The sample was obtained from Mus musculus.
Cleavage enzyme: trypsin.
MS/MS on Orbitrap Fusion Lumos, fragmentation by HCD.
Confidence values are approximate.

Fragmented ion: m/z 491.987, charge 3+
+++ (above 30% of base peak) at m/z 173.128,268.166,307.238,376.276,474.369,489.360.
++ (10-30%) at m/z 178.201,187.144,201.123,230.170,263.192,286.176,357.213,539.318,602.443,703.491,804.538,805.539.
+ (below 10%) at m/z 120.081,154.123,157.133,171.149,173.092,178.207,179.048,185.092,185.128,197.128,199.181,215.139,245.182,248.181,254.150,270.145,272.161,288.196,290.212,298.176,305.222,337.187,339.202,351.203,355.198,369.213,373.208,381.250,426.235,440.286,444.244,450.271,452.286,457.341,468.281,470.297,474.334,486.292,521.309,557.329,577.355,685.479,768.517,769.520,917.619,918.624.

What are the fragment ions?
173.128 is a(2), 489.360 is y(2), 376.276 is y(1), 268.166 is int(IAT-H2O), 230.170 is intact tag, 602.443 is y(3), 201.123 is b(2), 286.176 is int(IAT), 187.144 is int(TL-CO), 703.491 is y(4), 357.213 is int(ATLA), 804.538 is y(5), 539.318 is b(6)-H2O, 355.198 is b(4)-H2O, 215.139 is int(TL), 468.281 is b(5)-H2O, 185.128 is int(IA), 557.329 is b(6), 157.133 is int(IA-CO), 272.161 is b(3), 245.182 is y(2)^2+, 373.208 is b(4), 197.128 is int(TL-H2O), 173.092 is int(AT), 486.292 is b(5), 917.619 is y(6), 254.150 is b(3)-H2O, 685.479 is y(4)-H2O

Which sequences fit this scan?
SIATLAITTLLK[+229.1629]
Probability: 0.99

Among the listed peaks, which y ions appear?
y1, y2, y3, y4, y5 and y6.

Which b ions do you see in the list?
b2, b3, b4, b5 and b6.

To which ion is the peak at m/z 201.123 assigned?
What appears at m/z 201.123 is b(2), namely the first 2 residues (SI), charge 1+.